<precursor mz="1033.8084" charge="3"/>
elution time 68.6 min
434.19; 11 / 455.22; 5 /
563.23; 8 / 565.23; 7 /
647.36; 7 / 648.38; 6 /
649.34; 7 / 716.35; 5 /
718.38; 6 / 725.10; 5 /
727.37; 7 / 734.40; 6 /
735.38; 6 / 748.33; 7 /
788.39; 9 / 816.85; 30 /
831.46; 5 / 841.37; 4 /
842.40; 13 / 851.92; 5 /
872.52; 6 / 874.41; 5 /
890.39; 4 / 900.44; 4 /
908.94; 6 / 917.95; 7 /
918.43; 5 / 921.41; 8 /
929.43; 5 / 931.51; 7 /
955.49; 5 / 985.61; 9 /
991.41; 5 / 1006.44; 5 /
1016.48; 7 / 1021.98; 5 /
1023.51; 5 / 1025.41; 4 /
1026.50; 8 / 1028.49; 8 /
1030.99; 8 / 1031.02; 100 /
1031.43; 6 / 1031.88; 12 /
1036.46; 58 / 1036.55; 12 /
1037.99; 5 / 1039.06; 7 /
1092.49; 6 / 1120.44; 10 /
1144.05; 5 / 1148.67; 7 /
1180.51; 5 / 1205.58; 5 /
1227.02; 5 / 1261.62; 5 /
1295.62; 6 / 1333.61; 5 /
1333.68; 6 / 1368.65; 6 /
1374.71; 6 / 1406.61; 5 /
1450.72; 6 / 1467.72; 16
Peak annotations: 434.19 = y4; 563.23 = y5; 991.41 = y9; 1120.44 = y10; 816.85 = y15^2; 1227.02 = y23^2; 647.36 = b6; 734.40 = b7; 1467.72 = b14; 1406.61 = y26-18^2; 1261.62 = b12-18
Matches:
- VLGMVFSPVSFDSTPSSLQENEGQEN(+0.98)GDK - 0.60
Observed mass: 3098.403 Da

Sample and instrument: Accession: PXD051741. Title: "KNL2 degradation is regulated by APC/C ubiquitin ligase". In terms of species, the sample is from Arabidopsis thaliana. Experimental condition: extract: IgG bead affinity purification, in-gel tryptic digest. Digestion: trypsin. These spectra were measured on maXis.